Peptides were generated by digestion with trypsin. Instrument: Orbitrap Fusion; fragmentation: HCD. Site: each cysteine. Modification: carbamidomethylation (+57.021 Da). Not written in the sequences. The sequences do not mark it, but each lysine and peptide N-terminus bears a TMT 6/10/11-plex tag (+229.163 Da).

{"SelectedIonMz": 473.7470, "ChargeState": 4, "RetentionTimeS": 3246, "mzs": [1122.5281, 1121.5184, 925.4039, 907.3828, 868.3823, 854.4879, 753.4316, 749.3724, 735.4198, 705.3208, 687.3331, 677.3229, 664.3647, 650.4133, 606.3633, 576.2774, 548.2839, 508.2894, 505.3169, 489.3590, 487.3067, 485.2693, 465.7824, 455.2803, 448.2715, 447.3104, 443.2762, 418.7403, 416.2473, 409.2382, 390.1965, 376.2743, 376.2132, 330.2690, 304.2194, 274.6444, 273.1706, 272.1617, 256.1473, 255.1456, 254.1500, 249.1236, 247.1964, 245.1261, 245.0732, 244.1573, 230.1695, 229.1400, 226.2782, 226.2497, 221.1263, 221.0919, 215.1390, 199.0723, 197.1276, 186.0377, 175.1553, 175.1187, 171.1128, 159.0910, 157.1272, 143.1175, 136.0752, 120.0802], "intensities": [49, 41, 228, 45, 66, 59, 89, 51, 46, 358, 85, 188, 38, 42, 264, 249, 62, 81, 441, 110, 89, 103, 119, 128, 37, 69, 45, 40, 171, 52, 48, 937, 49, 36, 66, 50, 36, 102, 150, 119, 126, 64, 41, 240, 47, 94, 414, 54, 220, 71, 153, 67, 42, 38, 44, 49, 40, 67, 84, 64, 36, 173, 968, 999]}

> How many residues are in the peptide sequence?
Number of residues: 11.

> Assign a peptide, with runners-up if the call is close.
1. WCEYGLTFTEK	high, 99%

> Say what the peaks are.
imm. F (120.0802), imm. Y (136.0752), y1 (376.2743), y2 (505.3169), whole tag (230.1695), b3 (705.3208), y3 (606.3633), b2 (576.2774), b5 (925.4039), a3 (677.3229), int GL-CO (143.1175), b1 (416.2473), int TF-CO (221.1263), int GLT-H2O (254.1500), int GLT (272.1617), y2-H2O^2 (244.1573), y2-H2O (487.3067), y4 (753.4316), int GL (171.1128), int YG (221.0919), b4 (868.3823), int TF (249.1236), imm. W (159.0910), a2 (548.2839), b7-H2O iso1 (1122.5281), y4-H2O (735.4198), int LT-H2O (197.1276), int LT (215.1390), b7-H2O (1121.5184), y5-H2O^2 (418.7403)

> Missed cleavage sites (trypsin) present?
Missed cleavages: none.

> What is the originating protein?
Non-selective voltage-gated ion channel VDAC2 (VDAC2, P45880), residues 75 to 85.

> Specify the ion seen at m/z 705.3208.
That's b3 at m/z 705.3208, in other words the first 3 residues (WCE), charge 1+.

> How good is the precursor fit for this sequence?
The theoretical m/z is 473.7471, which gives an error of -0.1 ppm.